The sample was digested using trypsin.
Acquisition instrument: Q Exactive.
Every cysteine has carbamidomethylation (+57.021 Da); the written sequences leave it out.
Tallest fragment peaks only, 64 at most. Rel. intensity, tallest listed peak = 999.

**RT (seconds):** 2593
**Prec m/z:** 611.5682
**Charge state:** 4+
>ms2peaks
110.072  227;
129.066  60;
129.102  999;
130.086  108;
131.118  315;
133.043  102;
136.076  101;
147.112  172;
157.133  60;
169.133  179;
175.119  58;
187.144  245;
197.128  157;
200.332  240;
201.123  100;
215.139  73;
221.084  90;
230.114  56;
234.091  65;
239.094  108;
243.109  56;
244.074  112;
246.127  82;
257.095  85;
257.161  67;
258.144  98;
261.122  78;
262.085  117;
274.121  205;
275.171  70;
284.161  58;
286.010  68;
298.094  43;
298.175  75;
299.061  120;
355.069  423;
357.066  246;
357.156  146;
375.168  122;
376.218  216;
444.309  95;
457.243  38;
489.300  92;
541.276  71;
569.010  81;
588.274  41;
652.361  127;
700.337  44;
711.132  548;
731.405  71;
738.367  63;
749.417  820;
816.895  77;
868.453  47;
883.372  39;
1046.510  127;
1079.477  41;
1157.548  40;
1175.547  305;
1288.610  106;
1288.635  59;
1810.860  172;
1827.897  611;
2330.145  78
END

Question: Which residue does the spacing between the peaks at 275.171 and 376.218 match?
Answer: Peak-to-peak difference 101.047; matches threonine (T), residue mass 101.048.

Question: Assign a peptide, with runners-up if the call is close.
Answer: ICTIKPVTNQIECHPYLTQK (confidence 0.99)

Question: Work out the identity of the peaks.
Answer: y1 (147.112) | y2 (275.171) | y3 (376.218) | y4 (489.300) | y5 (652.361) | y6 (749.417) | y8 (1046.510) | y9 (1175.547) | y9(2+) (588.274) | y10 (1288.635) | y15 (1827.897) | y19 (2330.145) | b2 (274.121) | b3 (375.168) | y1-H2O (129.102) | y1-NH3 (130.086) | y2-H2O (257.161) | y2-NH3 (258.144) | y6-H2O (731.405) | y9-H2O (1157.548) | y11-NH3(2+) (700.337) | y15-NH3 (1810.860) | b3-H2O (357.156) | a2 (246.127) | int PV-CO (169.133) | int TI-CO (187.144) | int PV (197.128) | int VT (201.123) | int TI (215.139) | int TQ (230.114) | int CT-CO (234.091) | int NQ (243.109) | int CT-H2O (244.074) | int PY (261.122) | int CT (262.085) | int CH (298.094) | int PVT (298.175) | Imm-H (110.072) | Imm-C(cam) (133.043) | Imm-Y (136.076)

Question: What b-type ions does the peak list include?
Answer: b2 and b3.